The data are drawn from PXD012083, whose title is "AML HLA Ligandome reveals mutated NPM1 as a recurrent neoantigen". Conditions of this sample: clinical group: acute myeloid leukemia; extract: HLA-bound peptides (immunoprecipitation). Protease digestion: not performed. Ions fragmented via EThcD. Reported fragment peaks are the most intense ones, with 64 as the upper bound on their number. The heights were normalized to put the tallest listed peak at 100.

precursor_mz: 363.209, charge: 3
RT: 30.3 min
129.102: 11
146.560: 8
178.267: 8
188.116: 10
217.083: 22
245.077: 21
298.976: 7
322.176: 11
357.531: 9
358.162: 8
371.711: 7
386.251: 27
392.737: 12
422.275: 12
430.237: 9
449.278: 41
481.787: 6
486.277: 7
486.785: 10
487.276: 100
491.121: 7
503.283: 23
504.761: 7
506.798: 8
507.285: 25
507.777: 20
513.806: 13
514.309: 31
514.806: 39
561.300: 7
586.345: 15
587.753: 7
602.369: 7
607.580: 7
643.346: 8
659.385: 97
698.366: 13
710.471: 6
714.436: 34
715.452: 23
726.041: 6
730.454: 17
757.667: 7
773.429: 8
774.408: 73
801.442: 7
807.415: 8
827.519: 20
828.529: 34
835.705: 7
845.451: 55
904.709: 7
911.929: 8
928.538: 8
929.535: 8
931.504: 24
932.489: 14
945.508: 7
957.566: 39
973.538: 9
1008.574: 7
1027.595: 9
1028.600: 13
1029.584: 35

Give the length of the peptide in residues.
9 residues long.

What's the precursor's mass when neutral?
That works out to 1086.605 Da: (m/z − 1.00728) × 3.

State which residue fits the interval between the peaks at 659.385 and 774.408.
The gap comes to 115.023. The residue that fits is aspartate (D), residue mass 115.027.

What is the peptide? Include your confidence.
{"DELKRDAKL": "99%"}

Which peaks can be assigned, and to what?
  602.369 y5
  730.454 y6
  422.275 y7^2
  586.345 z5
  714.436 z6
  827.519 z7
  245.077 b2
  358.162 b3
  503.283 c4
  659.385 c5
  774.408 c6
  845.451 c7
  973.538 c8
  487.276 c8^2
  715.452 z6+1
  828.529 z7+1
  217.083 a2
  357.531 precursor-17^3

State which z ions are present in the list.
z5, z6 and z7.